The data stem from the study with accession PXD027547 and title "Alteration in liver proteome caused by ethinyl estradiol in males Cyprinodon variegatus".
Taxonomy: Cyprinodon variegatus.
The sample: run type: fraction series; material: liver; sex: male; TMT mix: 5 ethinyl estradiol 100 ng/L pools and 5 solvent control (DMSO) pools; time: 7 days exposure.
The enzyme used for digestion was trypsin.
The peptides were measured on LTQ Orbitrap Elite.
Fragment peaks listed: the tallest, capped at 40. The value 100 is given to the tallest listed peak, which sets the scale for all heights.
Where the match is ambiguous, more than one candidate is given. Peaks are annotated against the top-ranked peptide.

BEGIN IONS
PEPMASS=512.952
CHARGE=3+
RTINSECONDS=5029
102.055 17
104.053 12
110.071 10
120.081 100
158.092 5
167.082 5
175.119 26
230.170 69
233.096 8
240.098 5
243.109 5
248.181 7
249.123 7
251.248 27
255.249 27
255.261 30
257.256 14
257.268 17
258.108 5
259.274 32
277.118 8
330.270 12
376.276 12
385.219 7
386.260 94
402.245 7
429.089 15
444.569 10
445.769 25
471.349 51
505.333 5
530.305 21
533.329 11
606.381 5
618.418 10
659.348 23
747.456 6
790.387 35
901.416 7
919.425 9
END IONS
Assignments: immonium E = 102.06; immonium M = 104.05; immonium F = 120.08; y1-NH3 = 158.09; y1 = 175.12; cleaved tag = 230.17; y3-NH3 = 385.22; y3 = 402.25; b2 = 471.35; y4 = 530.31; b3 = 618.42; y5 = 659.35; b4 = 747.46; y6 = 790.39; y7-H2O = 901.42; y7 = 919.43
Top hit: IK[+229.1629]FEMEQNLR (almost certain)
Modified residues: a TMT 6/10/11-plex tag on K2
Chemical formula: C65[13C]4H114N17[15N]O19S
Calculated monoisotopic mass: 1535.8333 Da
Matched intensity: 51%
Bond coverage: 7 of 9
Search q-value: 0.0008
Source protein: Keratin, type I cytoskeletal 9 (KRT9, P35527)
Observed mass: 1535.834 Da
Order not fixed by the main ion series: I1-K2, N8-L9